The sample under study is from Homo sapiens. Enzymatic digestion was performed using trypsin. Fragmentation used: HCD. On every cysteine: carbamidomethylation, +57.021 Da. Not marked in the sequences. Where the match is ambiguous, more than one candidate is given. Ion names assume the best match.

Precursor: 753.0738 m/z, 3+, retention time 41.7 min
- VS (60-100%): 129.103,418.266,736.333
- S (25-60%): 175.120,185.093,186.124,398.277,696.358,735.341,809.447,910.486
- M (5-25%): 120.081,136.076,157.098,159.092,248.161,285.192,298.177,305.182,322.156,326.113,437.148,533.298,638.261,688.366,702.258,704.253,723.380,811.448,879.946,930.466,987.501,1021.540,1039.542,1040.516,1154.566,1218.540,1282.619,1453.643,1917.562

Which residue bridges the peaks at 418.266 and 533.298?
The gap is 115.032, which matches aspartate (D), residue mass 115.027.

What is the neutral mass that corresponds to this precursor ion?
M = (m/z − 1.00728) × 3 = 2256.200 Da.

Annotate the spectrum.
248.161: y2 +TK | 305.182: y3 +G | 418.266: y4 +L | 533.298: y5 +D | 696.358: y6 +Y | 809.447: y7 +I | 910.486: y8 +T | 1039.542: y9 +E | 879.946: y15^2+ | 930.466: y16^2+ +T | 157.098: b2 +VG | 285.192: b3 +K | 398.277: b4 +L | 129.103: a2 | 186.124: int. GK | 136.076: imm. Y

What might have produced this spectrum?
VGKLTLKTTEM(ox)ETIYDLGTK (high)

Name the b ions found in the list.
b2, b3 and b4.

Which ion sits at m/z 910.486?
For m/z 910.486, the assignment is y8: the last 8 residues (TIYDLGTK), charge 1+.

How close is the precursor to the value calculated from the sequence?
The computed m/z is 753.0714; the error is therefore +3.2 ppm.